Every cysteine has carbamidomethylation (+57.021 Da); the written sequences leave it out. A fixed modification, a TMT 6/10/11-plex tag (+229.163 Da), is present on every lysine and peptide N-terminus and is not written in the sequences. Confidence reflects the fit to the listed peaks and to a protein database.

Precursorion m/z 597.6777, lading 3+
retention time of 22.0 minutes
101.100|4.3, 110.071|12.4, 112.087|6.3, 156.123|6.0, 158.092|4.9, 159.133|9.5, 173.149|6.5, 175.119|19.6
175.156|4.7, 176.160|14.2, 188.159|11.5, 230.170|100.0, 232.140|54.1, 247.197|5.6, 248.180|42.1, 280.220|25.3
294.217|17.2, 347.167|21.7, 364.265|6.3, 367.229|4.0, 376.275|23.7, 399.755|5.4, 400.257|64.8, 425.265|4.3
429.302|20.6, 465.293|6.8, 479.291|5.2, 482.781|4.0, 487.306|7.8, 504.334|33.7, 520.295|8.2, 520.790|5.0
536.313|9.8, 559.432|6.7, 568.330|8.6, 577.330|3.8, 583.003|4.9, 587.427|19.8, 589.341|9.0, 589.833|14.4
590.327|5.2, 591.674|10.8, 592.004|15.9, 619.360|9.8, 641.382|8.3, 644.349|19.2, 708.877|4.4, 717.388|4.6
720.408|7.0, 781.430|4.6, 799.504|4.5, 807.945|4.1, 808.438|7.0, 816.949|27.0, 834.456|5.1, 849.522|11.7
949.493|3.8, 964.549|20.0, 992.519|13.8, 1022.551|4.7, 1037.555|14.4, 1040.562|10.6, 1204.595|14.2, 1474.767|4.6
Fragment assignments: intact tag at 230.170, b1^2 at 294.217, y1 at 376.275, b3^2 at 400.257, b5^2 at 479.291, y2-NH3 at 487.306, y2 at 504.334, b6^2 at 536.313, a1 at 559.432, b1 at 587.427, precursor-H2O^3 at 591.674, precursor-NH3^3 at 592.004, y3 at 619.360, b8^2 at 644.349, y4 at 720.408, b3 at 799.504, y5 at 834.456, y7 at 992.519, y9 at 1204.595
Assignment: KPDGTNTDQK (99%)
Chemical formula: C68[13C]12H134N17[15N]3O25; Monoisotopic mass: 1790.0143 Da; Precursor error: -1.7 ppm; Intensity explained: 44%; Backbone bonds with an ion: 7 of 9; Protein: Pyridoxal kinase (PDXK, I3J9H2); Location: 207-216

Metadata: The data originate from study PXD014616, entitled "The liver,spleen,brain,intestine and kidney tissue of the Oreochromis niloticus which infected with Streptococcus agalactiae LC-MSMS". Species: Oreochromis niloticus niloticus. Sample details: fraction: 10. Digest: trypsin. The spectra come from Q Exactive, and fragmentation was by HCD.